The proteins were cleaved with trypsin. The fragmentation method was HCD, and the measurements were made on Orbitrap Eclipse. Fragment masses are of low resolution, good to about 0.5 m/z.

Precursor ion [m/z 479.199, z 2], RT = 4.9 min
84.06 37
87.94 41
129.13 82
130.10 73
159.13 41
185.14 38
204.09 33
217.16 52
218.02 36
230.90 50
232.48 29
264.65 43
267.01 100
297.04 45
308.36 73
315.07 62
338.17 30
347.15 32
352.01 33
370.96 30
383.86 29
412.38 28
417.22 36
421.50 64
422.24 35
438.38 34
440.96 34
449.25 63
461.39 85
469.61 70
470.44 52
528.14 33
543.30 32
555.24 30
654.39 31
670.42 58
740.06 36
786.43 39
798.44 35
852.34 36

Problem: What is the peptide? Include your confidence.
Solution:
1. DGDDAHEAK (confidence 99%)

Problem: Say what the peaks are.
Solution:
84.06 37 unknown
87.94 41 a1+
129.13 82 unknown
130.10 73 unknown
159.13 41 unknown
185.14 38 unknown
204.09 33 unknown
217.16 52 unknown
218.02 36 unknown
230.90 50 unknown
232.48 29 unknown
264.65 43 unknown
267.01 100 unknown
297.04 45 unknown
308.36 73 unknown
315.07 62 unknown
338.17 30 unknown
347.15 32 y3+
352.01 33 unknown
370.96 30 b7++
383.86 29 unknown
412.38 28 unknown
417.22 36 unknown
421.50 64 unknown
422.24 35 unknown
438.38 34 unknown
440.96 34 unknown
449.25 63 unknown
461.39 85 unknown
469.61 70 unknown
470.44 52 unknown
528.14 33 unknown
543.30 32 unknown
555.24 30 y5+
654.39 31 unknown
670.42 58 y6+
740.06 36 b7+
786.43 39 unknown
798.44 35 unknown
852.34 36 unknown

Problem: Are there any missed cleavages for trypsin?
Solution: Zero.

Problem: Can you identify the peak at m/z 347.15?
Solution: You are looking at y3+ at m/z 347.15, which corresponds to the last 3 residues (EAK), charge 1+.